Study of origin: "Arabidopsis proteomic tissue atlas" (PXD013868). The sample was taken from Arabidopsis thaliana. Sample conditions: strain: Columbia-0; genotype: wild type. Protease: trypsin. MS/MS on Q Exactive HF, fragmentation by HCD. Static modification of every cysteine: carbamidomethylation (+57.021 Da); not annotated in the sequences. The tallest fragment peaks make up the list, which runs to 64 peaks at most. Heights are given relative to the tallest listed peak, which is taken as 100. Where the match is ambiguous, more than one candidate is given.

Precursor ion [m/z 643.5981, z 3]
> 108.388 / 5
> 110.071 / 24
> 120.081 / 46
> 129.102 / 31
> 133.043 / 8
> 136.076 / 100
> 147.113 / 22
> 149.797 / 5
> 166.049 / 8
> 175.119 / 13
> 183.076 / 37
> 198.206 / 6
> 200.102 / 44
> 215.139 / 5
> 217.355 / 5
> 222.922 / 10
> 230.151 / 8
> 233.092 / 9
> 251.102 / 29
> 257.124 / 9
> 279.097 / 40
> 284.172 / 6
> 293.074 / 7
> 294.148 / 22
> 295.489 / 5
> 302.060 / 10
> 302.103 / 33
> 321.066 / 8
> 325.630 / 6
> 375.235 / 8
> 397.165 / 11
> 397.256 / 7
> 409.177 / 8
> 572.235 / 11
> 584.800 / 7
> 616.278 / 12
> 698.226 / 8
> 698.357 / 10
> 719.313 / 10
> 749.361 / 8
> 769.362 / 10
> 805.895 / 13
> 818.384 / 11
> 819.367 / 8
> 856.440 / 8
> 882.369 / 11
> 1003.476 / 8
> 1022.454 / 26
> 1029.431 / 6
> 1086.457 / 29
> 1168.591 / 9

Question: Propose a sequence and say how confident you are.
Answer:
- YDVCCPMM[+15.9949]SAWDLHK (highly likely)
- YDVCCPM[+15.9949]MSAWDLHK (less likely)
The site of the modification is ambiguous.

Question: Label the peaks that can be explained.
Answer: 110.071 imm H, 129.102 y1-H2O, 133.043 imm C(cam), 136.076 imm Y, 147.113 y1, 251.102 a2, 279.097 b2, 284.172 y2, 397.256 y3, 616.278 y10^2, 698.226 b5, 698.357 y5, 856.440 y7, 1003.476 y8
Probable co-eluting peptide: AQGFYFYDM[+15.9949]K (2+, m/z 643.28): 200.102 b2, 257.124 b3, 294.148 y2, 409.177 y3, 572.235 y4, 882.369 y6, 1029.431 y7, 1086.457 y8